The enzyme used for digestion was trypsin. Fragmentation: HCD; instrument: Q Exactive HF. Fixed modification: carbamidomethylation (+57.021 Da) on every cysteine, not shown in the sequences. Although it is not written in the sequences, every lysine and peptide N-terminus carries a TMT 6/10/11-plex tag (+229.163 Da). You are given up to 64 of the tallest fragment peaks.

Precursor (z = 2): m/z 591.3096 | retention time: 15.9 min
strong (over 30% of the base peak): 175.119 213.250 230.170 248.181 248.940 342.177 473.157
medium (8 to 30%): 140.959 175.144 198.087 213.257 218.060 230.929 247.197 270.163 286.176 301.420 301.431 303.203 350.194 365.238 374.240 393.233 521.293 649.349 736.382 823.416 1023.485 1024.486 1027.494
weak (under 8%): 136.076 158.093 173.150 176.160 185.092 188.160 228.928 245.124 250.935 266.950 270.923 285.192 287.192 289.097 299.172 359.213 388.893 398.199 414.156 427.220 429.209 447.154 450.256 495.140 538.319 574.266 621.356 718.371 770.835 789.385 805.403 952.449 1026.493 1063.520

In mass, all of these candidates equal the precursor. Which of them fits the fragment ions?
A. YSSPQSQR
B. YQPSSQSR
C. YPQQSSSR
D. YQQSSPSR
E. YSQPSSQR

D
Matched b and y ions by option: 3 for A, 4 for B, 3 for C, 7 for D and 3 for E.

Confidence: confident, 98%
Peak identities: Imm-Y = 136.076, y1-NH3 = 158.093, y1 = 175.119, tag ion = 230.170, y2-NH3 = 245.124, y3-NH3 = 342.177, a1 = 365.238, b1 = 393.233, y4-NH3 = 429.209, b2 = 521.293, a3 = 621.356, b3 = 649.349, b4-H2O = 718.371, b4 = 736.382, y7 = 789.385, b5-H2O = 805.403, b5 = 823.416